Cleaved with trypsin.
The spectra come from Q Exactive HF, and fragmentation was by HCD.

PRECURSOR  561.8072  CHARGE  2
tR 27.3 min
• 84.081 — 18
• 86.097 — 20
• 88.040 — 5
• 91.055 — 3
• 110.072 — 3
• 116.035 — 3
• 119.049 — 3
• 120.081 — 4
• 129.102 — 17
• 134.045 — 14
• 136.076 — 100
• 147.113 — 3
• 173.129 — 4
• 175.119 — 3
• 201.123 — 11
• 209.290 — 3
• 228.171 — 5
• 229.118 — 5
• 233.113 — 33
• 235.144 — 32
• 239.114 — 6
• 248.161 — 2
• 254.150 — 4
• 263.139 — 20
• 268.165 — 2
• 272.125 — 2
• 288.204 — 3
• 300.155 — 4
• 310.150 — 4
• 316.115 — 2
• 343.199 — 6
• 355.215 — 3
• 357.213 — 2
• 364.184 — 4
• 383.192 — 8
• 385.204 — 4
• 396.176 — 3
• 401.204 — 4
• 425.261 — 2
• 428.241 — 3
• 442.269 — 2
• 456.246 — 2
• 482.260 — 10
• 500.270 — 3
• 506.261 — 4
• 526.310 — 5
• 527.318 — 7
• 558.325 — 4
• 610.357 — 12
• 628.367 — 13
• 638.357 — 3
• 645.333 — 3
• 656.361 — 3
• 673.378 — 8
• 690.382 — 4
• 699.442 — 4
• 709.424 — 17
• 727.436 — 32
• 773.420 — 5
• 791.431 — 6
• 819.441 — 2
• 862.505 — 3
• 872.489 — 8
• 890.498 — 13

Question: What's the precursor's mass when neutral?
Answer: The neutral mass is 1121.600 Da, from (m/z − 1.00728) × 2.

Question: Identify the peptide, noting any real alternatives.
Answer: VKDLATVYVD, probability 0.99

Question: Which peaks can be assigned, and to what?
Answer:
ion	m/z
imm. K-NH3	84.081
imm. L/I	86.097
imm. D	88.040
y1-H2O	116.035
y1	134.045
imm. Y	136.076
int TV-CO	173.129
int TV	201.123
b2	228.171
int DL	229.118
y2	233.113
int VY-CO	235.144
int VY	263.139
int DLA	300.155
b3	343.199
b7-H2O(2+)	355.215
int KDL	357.213
int TVY	364.184
y3	396.176
int DLAT	401.204
b5	527.318
b6-H2O	610.357
b6	628.367
a7	699.442
b7-H2O	709.424
b7	727.436
a8	862.505
b8-H2O	872.489
b8	890.498

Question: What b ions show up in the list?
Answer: b2, b3, b5, b6, b7 and b8.

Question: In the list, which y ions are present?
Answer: y1, y2 and y3.